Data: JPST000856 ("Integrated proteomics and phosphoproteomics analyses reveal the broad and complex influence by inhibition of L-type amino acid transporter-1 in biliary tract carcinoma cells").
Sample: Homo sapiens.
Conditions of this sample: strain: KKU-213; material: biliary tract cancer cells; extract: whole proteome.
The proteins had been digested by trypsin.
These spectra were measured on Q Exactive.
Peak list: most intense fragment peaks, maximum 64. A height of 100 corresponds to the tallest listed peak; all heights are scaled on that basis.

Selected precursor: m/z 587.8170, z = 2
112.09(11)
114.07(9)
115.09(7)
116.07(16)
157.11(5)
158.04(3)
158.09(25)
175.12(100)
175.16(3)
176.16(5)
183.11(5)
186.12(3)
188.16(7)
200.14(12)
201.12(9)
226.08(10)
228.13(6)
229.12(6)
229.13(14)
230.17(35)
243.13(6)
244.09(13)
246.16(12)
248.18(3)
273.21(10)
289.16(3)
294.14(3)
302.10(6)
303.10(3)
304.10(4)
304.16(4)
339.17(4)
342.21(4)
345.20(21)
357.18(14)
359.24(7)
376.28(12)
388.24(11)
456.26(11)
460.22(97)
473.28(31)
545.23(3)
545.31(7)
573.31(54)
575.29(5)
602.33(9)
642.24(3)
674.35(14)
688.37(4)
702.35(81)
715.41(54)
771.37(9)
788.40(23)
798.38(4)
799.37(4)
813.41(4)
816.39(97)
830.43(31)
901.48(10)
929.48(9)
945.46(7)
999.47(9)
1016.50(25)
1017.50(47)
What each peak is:
y1	175.12
b2	460.22
b5	816.39
b4	702.35
y6	715.41
b3	573.31
whole tag	230.17
y7	830.43
y4	473.28
y1-NH3	158.09
a5	788.40
b1	345.20
a4	674.35
y2-NH3	229.13
internal IEN	357.18
internal EN	244.09
y2	246.16
internal NI-CO	200.14
imm(R-NH3)	112.09
y4-NH3	456.26
internal EN-H2O	226.08
a6	901.48
y5	602.33
internal DI-CO	201.12
b6	929.48
y3	359.24
a3	545.31
internal NI	228.13
internal IE	243.13
internal DI	229.12
y1-H2O	157.11
y3-NH3	342.21
b5-H2O	798.38
y7-NH3	813.41
b5-NH3	799.37
internal IEN-H2O	339.17
Candidates, best first:
  (+229.16)-DDIENIAR (0.99)
Mods: a TMT 6/10/11-plex tag on the N-terminus
Error: +0.2 ppm
Matched intensity: 79%
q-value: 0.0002
From protein: SWI/SNF-related matrix-associated actin-dependent regulator of chromatin subfamily A member 5 (SMARCA5, O60264)
Measured neutral mass: 1173.619 Da